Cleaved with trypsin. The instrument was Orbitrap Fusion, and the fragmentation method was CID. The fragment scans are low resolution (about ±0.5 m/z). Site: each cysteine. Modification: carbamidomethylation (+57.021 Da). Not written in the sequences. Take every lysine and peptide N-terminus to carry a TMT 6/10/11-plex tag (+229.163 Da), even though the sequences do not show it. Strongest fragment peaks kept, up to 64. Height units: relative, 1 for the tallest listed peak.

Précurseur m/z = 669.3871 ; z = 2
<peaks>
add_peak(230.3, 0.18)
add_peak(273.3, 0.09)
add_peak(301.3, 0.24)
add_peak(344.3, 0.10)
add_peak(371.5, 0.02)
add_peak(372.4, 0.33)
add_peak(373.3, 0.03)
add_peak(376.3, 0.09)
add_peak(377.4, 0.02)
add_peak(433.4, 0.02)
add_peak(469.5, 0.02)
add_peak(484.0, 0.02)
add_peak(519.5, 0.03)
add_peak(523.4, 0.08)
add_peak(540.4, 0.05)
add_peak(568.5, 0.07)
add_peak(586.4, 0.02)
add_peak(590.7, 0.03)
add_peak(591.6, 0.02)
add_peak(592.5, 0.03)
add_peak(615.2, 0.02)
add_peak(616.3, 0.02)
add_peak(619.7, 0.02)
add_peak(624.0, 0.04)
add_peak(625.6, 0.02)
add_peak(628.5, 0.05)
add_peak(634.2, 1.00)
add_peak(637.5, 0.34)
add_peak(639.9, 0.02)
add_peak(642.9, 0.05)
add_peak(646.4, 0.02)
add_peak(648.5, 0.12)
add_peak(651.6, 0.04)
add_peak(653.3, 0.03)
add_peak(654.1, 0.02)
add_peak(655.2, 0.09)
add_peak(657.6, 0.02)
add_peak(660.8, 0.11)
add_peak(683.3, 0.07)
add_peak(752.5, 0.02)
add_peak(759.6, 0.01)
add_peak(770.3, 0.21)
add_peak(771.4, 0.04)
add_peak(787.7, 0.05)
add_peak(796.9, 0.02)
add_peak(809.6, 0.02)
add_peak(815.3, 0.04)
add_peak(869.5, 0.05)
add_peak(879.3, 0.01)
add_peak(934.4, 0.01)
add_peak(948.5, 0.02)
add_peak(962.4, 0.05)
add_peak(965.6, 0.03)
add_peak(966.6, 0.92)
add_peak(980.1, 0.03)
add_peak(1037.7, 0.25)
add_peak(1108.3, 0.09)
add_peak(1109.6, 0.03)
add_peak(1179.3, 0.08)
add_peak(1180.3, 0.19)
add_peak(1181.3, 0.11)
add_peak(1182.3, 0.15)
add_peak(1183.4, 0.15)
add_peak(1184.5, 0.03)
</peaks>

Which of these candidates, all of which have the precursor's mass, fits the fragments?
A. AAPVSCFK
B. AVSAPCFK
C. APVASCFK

Pick A, AAPVSCFK.

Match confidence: confident, 99%
Explained peaks: 376.3 y1, 523.4 y2, 683.3 y3, 770.3 y4, 869.5 y5, 966.6 y6, 484.0 y6++, 1037.7 y7, 519.5 y7++, 301.3 b1, 372.4 b2, 469.5 b3, 568.5 b4, 752.5 y4-H2O, 948.5 y6-H2O, 637.5 b5-H2O, 273.3 a1, 344.3 a2, 540.4 a4, 660.8 parent-H2O++, 373.3 b2 iso1, 377.4 y1 iso1, 771.4 y4 iso1